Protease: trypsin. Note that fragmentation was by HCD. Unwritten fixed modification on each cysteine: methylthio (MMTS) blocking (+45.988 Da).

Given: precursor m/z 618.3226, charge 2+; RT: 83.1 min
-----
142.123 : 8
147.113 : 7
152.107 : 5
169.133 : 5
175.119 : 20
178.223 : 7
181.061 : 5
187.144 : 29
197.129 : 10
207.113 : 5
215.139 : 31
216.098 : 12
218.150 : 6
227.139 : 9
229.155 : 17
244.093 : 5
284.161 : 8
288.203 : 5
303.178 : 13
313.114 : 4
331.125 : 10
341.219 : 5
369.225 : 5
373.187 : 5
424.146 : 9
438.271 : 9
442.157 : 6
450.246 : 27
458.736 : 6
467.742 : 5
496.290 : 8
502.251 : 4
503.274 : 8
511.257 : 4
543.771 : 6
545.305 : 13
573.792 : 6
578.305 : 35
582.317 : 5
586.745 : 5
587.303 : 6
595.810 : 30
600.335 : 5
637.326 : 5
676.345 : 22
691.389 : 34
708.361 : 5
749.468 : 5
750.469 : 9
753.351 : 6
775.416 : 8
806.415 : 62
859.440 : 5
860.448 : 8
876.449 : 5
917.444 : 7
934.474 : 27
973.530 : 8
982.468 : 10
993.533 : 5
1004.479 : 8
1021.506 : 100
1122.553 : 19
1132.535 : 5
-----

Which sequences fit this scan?
#1 LTSQDLQFQR	near certain, 99%

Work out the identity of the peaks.
175.119 = y(1)+, 187.144 = a(2)+, 197.129 = b(2)-H2O+, 215.139 = b(2)+, 216.098 = int(SQ), 244.093 = int(QD), 284.161 = b(3)-H2O+, 303.178 = y(2)+, 313.114 = int(SQD-H2O), 331.125 = int(SQD), 450.246 = y(3)+, 458.736 = y(7)-H2O++, 467.742 = y(7)++, 502.251 = y(8)-H2O++, 511.257 = y(8)++, 578.305 = y(4)+, 691.389 = y(5)+, 806.415 = y(6)+, 917.444 = y(7)-NH3+, 934.474 = y(7)+, 1004.479 = y(8)-NH3+, 1021.506 = y(8)+, 1122.553 = y(9)+